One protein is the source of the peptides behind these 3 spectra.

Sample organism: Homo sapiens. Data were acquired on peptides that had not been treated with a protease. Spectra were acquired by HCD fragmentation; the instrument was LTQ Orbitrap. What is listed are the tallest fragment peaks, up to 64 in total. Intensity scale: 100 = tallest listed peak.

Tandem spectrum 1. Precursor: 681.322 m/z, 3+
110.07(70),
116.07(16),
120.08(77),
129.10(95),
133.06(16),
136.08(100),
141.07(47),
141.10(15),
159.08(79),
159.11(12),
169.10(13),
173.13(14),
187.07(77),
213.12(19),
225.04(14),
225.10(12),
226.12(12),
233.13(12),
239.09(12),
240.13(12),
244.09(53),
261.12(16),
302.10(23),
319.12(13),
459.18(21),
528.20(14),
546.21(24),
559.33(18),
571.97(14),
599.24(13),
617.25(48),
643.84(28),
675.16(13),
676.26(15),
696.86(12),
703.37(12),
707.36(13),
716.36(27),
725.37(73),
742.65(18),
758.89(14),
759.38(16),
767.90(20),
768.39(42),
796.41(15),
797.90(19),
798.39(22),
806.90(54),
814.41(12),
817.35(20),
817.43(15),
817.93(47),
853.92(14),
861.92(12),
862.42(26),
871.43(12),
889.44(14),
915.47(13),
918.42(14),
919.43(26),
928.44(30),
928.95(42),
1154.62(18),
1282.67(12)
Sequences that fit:
  GEDQYYLRVTTVASHTSD	99%
Annotation: 459.18 [y4], 546.21 [y5], 617.25 [y6], 918.42 [y9], 643.84 [y12^2+], 725.37 [y13^2+], 806.90 [y14^2+], 928.44 [y16^2+], 187.07 [b2], 302.10 [b3], 528.20 [y5-H2O], 599.24 [y6-H2O], 716.36 [y13-H2O^2+], 797.90 [y14-H2O^2+], 798.39 [y14-NH3^2+], 861.92 [y15-H2O^2+], 862.42 [y15-NH3^2+], 919.43 [y16-H2O^2+], 159.08 [a2], 225.10 [int(SH)], 244.09 [int(DQ)], 110.07 [immonium H], 136.08 [immonium Y], 928.95 [y16^2+ M+1]

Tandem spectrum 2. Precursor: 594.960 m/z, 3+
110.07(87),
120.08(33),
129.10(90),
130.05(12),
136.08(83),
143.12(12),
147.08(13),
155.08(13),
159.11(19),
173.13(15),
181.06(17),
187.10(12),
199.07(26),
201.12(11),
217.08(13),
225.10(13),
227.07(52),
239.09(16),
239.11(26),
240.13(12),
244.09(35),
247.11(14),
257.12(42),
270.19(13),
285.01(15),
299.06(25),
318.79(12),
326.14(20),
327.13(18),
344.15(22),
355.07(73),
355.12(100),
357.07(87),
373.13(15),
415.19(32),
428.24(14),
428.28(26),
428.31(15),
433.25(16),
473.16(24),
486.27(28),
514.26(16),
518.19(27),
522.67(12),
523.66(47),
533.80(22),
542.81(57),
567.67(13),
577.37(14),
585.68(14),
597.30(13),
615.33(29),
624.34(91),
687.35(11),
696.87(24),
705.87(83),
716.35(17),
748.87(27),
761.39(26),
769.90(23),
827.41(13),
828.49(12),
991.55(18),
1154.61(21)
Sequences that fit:
  EDQYYLRVTTVASHT	99%
Annotation: 257.12 [y2], 344.15 [y3], 415.19 [y4], 514.26 [y5], 716.35 [y7], 486.27 [y9^2+], 542.81 [y10^2+], 624.34 [y11^2+], 705.87 [y12^2+], 769.90 [y13^2+], 827.41 [y14^2+], 373.13 [b3], 239.11 [y2-H2O], 326.14 [y3-H2O], 597.30 [y6-H2O], 533.80 [y10-H2O^2+], 615.33 [y11-H2O^2+], 696.87 [y12-H2O^2+], 761.39 [y13-NH3^2+], 227.07 [b2-H2O], 355.12 [b3-H2O], 518.19 [b4-H2O], 217.08 [a2], 173.13 [int(VT-CO)], 201.12 [int(VT)], 225.10 [int(SH)], 244.09 [int(DQ)], 270.19 [int(LR)], 433.25 [int(YLR)], 110.07 [immonium H], 136.08 [immonium Y]

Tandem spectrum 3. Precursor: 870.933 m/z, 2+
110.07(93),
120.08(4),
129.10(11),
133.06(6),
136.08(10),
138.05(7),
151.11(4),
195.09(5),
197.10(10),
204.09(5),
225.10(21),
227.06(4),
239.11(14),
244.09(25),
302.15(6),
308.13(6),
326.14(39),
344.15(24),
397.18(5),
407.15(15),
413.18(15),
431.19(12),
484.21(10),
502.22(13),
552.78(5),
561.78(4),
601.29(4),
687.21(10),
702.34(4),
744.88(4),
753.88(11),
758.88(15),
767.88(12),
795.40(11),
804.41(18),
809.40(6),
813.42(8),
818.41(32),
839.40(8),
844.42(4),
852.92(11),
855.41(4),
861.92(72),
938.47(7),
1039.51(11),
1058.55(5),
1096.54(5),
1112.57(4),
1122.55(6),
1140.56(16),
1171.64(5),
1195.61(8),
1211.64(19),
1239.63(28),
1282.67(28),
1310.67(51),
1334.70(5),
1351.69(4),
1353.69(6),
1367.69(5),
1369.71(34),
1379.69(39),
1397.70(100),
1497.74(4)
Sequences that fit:
  DQYYLRVTTVASHTS	99%
Annotation: 344.15 [y3], 431.19 [y4], 502.22 [y5], 601.29 [y6], 702.34 [y7], 1058.55 [y10], 1171.64 [y11], 1334.70 [y12], 813.42 [y14^2+], 244.09 [b2], 407.15 [b3], 839.40 [b6], 938.47 [b7], 1039.51 [b8], 1140.56 [b9], 1239.63 [b10], 1310.67 [b11], 1397.70 [b12], 767.88 [b13^2+], 818.41 [b14^2+], 326.14 [y3-H2O], 413.18 [y4-H2O], 484.21 [y5-H2O], 804.41 [y14-H2O^2+], 227.06 [b2-NH3], 1122.55 [b9-H2O], 561.78 [b9-H2O^2+], 1379.69 [b12-H2O], 758.88 [b13-H2O^2+], 809.40 [b14-H2O^2+], 1112.57 [a9], 1211.64 [a10], 1282.67 [a11], 1369.71 [a12], 861.92 [precursor-H2O^2+], 197.10 [int(SH-CO)], 225.10 [int(SH)], 239.11 [int(HT)], 397.18 [int(ASHT)], 110.07 [immonium H], 136.08 [immonium Y]

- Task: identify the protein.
  Clusterin (CLU, P10909).

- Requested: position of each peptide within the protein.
  GEDQYYLRVTTVASHTSD (378-395), EDQYYLRVTTVASHT (379-393), DQYYLRVTTVASHTS (380-394).

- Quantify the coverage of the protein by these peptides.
  18 of 449 residues covered (4%).